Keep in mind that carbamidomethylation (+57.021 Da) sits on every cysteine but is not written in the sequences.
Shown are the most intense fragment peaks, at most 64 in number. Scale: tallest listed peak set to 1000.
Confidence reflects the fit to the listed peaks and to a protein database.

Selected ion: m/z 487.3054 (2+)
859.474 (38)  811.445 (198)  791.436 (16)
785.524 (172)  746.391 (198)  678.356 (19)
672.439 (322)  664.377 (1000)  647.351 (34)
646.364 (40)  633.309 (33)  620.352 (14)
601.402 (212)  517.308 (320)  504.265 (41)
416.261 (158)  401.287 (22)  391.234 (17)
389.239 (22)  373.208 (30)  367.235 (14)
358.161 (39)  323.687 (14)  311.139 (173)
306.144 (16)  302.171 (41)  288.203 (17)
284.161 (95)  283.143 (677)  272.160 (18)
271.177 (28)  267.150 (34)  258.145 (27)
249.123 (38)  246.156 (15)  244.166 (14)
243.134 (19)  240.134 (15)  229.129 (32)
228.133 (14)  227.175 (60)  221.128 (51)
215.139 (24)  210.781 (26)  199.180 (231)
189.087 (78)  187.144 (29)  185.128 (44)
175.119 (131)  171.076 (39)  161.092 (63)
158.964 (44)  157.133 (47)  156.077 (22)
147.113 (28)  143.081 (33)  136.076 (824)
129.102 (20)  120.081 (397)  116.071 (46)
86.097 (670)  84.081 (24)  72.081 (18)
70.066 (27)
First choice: STLALSILR (very high, 99%)
Calculated mass: 972.5968 Da
Mass error: -0.5 ppm
Matched intensity: 27%
Backbone bonds with an ion: 6 of 8
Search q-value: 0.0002
Neutral mass: 972.596 Da
Stretches of unproven order: S1-T2, L5-S6
Matched peaks:
859.474 (38)[none]  811.445 (198)[none]  791.436 (16)[none]
785.524 (172)[y7]  746.391 (198)[none]  678.356 (19)[none]
672.439 (322)[y6]  664.377 (1000)[none]  647.351 (34)[none]
646.364 (40)[none]  633.309 (33)[none]  620.352 (14)[none]
601.402 (212)[y5]  517.308 (320)[none]  504.265 (41)[none]
416.261 (158)[none]  401.287 (22)[y3]  391.234 (17)[none]
389.239 (22)[none]  373.208 (30)[b4]  367.235 (14)[none]
358.161 (39)[none]  323.687 (14)[none]  311.139 (173)[none]
306.144 (16)[none]  302.171 (41)[b3]  288.203 (17)[y2]
284.161 (95)[b3-H2O]  283.143 (677)[none]  272.160 (18)[ALS internal]
271.177 (28)[y2-NH3]  267.150 (34)[none]  258.145 (27)[none]
249.123 (38)[none]  246.156 (15)[none]  244.166 (14)[none]
243.134 (19)[none]  240.134 (15)[none]  229.129 (32)[none]
228.133 (14)[none]  227.175 (60)[none]  221.128 (51)[none]
215.139 (24)[none]  210.781 (26)[none]  199.180 (231)[none]
189.087 (78)[b2]  187.144 (29)[none]  185.128 (44)[none]
175.119 (131)[y1]  171.076 (39)[b2-H2O]  161.092 (63)[a2]
158.964 (44)[none]  157.133 (47)[none]  156.077 (22)[none]
147.113 (28)[none]  143.081 (33)[none]  136.076 (824)[none]
129.102 (20)[none]  120.081 (397)[none]  116.071 (46)[none]
86.097 (670)[imm. L/I]  84.081 (24)[none]  72.081 (18)[none]
70.066 (27)[none]

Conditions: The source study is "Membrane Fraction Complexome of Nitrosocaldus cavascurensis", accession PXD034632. Sample source (organism): Candidatus Nitrosocaldus cavascurensis. Sample conditions: material: cell membrane fraction; medium: freshwater medium with 1 mM ammonium chloride and 1 mM pyruvate; setting: bioreactor batch culture at 68 °C, pH 7.0; extract: n-dodecyl-beta-D-maltoside solubilized membrane proteins, blue-native PAGE gel bands. Protein digestion was performed with trypsin. The experiment used Q Exactive HF as its mass spectrometer. Processing: isotope clusters collapsed and converted to charge 1; other peaks left as measured.